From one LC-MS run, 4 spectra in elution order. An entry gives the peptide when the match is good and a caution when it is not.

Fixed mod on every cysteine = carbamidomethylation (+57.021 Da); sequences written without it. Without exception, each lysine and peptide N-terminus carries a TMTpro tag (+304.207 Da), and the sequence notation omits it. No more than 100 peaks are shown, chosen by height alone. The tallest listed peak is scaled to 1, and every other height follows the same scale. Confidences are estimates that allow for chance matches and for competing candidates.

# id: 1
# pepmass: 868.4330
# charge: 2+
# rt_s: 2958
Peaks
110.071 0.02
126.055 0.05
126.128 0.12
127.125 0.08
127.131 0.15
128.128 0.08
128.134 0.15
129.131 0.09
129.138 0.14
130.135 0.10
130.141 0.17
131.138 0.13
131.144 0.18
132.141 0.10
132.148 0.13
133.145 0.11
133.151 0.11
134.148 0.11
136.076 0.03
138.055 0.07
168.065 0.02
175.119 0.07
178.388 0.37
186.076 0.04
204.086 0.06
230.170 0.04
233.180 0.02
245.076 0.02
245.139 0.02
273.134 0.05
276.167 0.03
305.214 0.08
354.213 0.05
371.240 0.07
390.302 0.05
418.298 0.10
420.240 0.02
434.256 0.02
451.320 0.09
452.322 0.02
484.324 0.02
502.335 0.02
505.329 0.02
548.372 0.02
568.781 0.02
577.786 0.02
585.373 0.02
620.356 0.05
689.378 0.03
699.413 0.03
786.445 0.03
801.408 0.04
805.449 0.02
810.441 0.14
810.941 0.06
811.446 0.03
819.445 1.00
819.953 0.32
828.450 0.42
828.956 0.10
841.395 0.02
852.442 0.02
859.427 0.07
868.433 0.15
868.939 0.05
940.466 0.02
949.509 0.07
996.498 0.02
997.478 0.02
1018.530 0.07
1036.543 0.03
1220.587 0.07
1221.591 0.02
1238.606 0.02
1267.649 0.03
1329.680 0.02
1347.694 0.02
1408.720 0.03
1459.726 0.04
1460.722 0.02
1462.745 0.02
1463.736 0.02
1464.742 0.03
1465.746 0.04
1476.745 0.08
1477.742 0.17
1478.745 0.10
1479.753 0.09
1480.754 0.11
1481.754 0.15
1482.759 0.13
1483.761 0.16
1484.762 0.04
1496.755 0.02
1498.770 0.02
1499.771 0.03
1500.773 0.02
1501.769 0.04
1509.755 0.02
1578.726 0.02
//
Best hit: LSDS(ph)YSNTLPVR
Assignment confidence: almost certain, 99%
Calculated monoisotopic mass: 1734.8514 Da
Backbone bonds with an ion: 10 of 11
Measured neutral mass: 1734.851 Da
Annotated peaks:
mz,ion
126.128,reporter ion
127.125,reporter ion
127.131,reporter ion
128.128,reporter ion
128.134,reporter ion
129.131,reporter ion
129.138,reporter ion
130.135,reporter ion
130.141,reporter ion
131.138,reporter ion
131.144,reporter ion
132.141,reporter ion
132.148,reporter ion
133.145,reporter ion
133.151,reporter ion
134.148,reporter ion
136.076,imm Y
175.119,y1
305.214,cleaved tag
354.213,y3-NH3
371.240,y3
390.302,a1
418.298,b1
484.324,y4
505.329,b2
585.373,y5
620.356,b3
689.378,b4-H3PO4
699.413,y6
786.445,y7
819.445,precursor-H3PO4^2
819.953,precursor-H3PO4^2 M+1
852.442,b5-H3PO4
859.427,precursor-H2O^2
868.433,precursor^2
868.939,precursor^2 M+1
949.509,y8
1018.530,y9-H3PO4
1220.587,y11-H3PO4
1221.591,y11-H3PO4 M+1
1267.649,b9-H3PO4

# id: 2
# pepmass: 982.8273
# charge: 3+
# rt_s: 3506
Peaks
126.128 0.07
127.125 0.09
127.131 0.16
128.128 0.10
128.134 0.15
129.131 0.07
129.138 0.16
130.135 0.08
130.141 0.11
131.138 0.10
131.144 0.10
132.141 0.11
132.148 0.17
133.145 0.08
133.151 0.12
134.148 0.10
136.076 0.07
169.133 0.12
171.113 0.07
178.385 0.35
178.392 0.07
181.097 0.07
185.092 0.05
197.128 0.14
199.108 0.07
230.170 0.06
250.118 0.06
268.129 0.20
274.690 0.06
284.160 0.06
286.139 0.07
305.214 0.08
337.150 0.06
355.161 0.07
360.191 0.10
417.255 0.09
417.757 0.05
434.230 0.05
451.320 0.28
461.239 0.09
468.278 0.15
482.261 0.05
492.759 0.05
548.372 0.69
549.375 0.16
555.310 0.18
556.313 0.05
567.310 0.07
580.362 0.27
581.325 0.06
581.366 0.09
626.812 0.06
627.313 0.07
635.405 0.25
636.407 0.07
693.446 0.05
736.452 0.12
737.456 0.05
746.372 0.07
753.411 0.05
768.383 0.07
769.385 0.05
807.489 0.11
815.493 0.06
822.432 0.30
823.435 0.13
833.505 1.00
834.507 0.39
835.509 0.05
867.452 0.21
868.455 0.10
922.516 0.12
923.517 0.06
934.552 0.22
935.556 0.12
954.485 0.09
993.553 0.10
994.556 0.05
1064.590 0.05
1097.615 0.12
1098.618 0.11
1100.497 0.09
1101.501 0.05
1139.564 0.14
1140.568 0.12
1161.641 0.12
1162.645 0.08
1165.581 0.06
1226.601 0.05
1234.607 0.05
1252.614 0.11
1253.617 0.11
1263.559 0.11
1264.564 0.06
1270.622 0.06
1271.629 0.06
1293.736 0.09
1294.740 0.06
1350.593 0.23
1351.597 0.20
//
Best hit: YSPTS(ph)PTYSPTSPVYTPTSPK
Assignment confidence: almost certain, 98%
Calculated monoisotopic mass: 2945.4597 Da
Backbone bonds with an ion: 11 of 20
Measured neutral mass: 2945.460 Da
Annotated peaks:
mz,ion
126.128,reporter ion
127.125,reporter ion
127.131,reporter ion
128.128,reporter ion
128.134,reporter ion
129.131,reporter ion
129.138,reporter ion
130.135,reporter ion
130.141,reporter ion
131.138,reporter ion
131.144,reporter ion
132.141,reporter ion
132.148,reporter ion
133.145,reporter ion
133.151,reporter ion
134.148,reporter ion
136.076,imm Y
169.133,internal PV-CO
171.113,internal PT-CO
181.097,internal PT-H2O
185.092,internal SP
197.128,internal PV
199.108,internal PT
268.129,internal SPT-H2O
274.690,y2^2
284.160,internal SPV
286.139,internal SPT
305.214,cleaved tag
360.191,internal PVY
417.255,y5^2
417.757,y5^2 M+1
451.320,y1
461.239,internal PVYT
468.278,b1
482.261,internal PTSPV
548.372,y2
549.375,y2 M+1
555.310,b2
556.313,b2 M+1
635.405,y3
636.407,y3 M+1
736.452,y4
737.456,y4 M+1
753.411,b4
815.493,y5-H2O
822.432,b5-H3PO4
823.435,b5-H3PO4 M+1
833.505,y5
834.507,y5 M+1
835.509,y5 M+2
934.552,y6
935.556,y6 M+1
1097.615,y7
1098.618,y7 M+1
1100.497,b7-H2O
1101.501,b7-H2O M+1
1263.559,b8-H2O
1264.564,b8-H2O M+1
1270.622,b9-H3PO4
1271.629,b9-H3PO4 M+1
1293.736,y9
1294.740,y9 M+1
1350.593,b9-H2O
1351.597,b9-H2O M+1

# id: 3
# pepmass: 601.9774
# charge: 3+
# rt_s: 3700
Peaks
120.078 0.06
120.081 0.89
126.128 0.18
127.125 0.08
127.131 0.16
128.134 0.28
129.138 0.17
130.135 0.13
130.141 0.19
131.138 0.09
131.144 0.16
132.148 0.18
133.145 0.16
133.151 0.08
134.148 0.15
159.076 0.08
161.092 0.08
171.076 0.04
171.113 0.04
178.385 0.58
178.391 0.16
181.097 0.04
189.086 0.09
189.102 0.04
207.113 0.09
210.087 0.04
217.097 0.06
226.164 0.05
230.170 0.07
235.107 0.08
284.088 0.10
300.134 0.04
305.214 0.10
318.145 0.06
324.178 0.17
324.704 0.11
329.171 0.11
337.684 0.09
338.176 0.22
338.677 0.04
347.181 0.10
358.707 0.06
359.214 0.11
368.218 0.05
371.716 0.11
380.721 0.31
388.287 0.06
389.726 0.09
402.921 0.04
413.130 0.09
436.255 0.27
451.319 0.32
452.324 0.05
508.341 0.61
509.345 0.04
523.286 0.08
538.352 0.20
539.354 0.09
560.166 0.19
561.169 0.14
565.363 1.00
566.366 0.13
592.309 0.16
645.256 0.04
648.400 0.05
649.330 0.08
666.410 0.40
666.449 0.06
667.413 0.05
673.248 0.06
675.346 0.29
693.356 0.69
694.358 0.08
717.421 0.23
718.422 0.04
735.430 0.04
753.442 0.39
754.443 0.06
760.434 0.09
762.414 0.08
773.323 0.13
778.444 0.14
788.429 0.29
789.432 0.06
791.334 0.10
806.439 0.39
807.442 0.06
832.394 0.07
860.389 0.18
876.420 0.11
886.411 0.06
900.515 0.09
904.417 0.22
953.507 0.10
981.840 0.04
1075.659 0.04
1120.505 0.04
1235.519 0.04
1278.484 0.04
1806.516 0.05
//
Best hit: MSS(ph)TIFSTGGK
Assignment confidence: highly likely, 90%
Next best: MS(ph)STIFSTGGK - less likely, 5%
Too few site-determining ions to place the modification firmly.
Calculated monoisotopic mass: 1802.9135 Da
Backbone bonds with an ion: 9 of 10
Measured neutral mass: 1802.910 Da
Annotated peaks (best match):
mz,ion
120.081,imm F
126.128,reporter ion
127.125,reporter ion
127.131,reporter ion
128.134,reporter ion
129.138,reporter ion
130.135,reporter ion
130.141,reporter ion
131.138,reporter ion
131.144,reporter ion
132.148,reporter ion
133.145,reporter ion
133.151,reporter ion
134.148,reporter ion
159.076,internal TG
161.092,internal ST-CO
171.076,internal ST-H2O
189.086,internal ST
207.113,internal FS-CO
217.097,internal FS-H2O
226.164,y1^2
235.107,internal FS
305.214,cleaved tag
324.704,y4-H2O^2
368.218,y5-H2O^2
436.255,b1
451.319,y1
452.324,y1 M+1
508.341,y2
509.345,y2 M+1
523.286,b2
565.363,y3
566.366,y3 M+1
592.309,b3-H3PO4
648.400,y4-H2O
666.410,y4
667.413,y4 M+1
693.356,b4-H3PO4
694.358,b4-H3PO4 M+1
735.430,y5-H2O
753.442,y5
754.443,y5 M+1
773.323,b4-H2O
791.334,b4
806.439,b5-H3PO4
807.442,b5-H3PO4 M+1
876.420,a5
886.411,b5-H2O
900.515,y6
904.417,b5
953.507,b6-H3PO4
1120.505,b7-H2O

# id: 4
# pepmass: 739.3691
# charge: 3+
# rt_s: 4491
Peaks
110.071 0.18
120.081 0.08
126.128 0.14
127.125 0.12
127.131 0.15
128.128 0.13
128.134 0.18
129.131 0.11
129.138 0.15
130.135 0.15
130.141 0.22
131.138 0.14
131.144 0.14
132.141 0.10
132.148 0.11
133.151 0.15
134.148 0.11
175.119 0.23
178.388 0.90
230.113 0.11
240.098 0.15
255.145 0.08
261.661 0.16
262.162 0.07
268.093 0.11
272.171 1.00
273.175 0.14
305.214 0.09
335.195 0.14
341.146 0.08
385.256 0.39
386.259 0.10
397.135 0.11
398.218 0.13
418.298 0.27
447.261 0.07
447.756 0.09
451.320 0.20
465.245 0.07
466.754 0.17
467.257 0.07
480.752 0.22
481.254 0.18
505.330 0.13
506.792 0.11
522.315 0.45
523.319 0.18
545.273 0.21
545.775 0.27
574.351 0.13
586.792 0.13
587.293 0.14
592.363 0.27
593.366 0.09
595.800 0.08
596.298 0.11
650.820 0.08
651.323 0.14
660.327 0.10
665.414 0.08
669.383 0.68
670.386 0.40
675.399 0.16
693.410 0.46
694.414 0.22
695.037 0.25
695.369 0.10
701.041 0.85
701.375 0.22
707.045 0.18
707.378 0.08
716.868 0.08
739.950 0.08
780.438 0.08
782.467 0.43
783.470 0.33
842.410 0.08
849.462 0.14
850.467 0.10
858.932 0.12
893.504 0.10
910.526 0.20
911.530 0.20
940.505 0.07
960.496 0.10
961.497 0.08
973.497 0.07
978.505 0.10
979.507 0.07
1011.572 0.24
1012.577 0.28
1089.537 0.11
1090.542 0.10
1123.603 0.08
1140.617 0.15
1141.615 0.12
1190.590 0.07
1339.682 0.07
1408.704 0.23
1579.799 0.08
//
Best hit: LSSTSS(ph)EETQLFHIPR
Assignment confidence: more likely than not, 80%
Next best: LSSTS(ph)SEETQLFHIPR - less likely, 15%
Too few site-determining ions to place the modification firmly.
Measured neutral mass: 2215.085 Da
Annotated peaks (best match):
mz,ion
110.071,imm H
120.081,imm F
126.128,reporter ion
127.125,reporter ion
127.131,reporter ion
128.128,reporter ion
128.134,reporter ion
129.131,reporter ion
129.138,reporter ion
130.135,reporter ion
130.141,reporter ion
131.138,reporter ion
131.144,reporter ion
132.141,reporter ion
132.148,reporter ion
133.151,reporter ion
134.148,reporter ion
175.119,y1
230.113,internal TQ
255.145,y2-NH3
261.661,y4^2
262.162,y4^2 M+1
272.171,y2
273.175,y2 M+1
305.214,cleaved tag
335.195,y5^2
385.256,y3
386.259,y3 M+1
398.218,internal LFH
418.298,b1
505.330,b2
522.315,y4
523.319,y4 M+1
574.351,b3-H2O
592.363,b3
593.366,b3 M+1
665.414,a4
669.383,y5
670.386,y5 M+1
675.399,b4-H2O
693.410,b4
694.414,b4 M+1
780.438,b5
782.467,y6
783.470,y6 M+1
849.462,b6-H3PO4
850.467,b6-H3PO4 M+1
893.504,y7-NH3
910.526,y7
911.530,y7 M+1
978.505,b7-H3PO4
979.507,b7-H3PO4 M+1
1011.572,y8
1012.577,y8 M+1
1140.617,y9
1141.615,y9 M+1

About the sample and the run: The sample analysed here came from Mus musculus. The study asks which genetic factors drive protein phosphorylation across genetically diverse mice. Heart, kidney and liver from one male and one female mouse of each of 58 Collaborative Cross strains were profiled for proteins, phosphopeptides and transcripts. Phosphorylation QTL were mapped and mediation analysis identified kinases and other regulators. Each run is a TMT multiplex of many mice. The sample: strain: Collaborative Cross strains (mixed in multiplex); material: kidney; treatment: fasted 6 hours; extract: Fe-NTA phosphopeptide enrichment; multiplexed samples: male and female mice of 58 Collaborative Cross strains plus pooled reference. The proteins were cleaved with trypsin. Acquired with HCD fragmentation.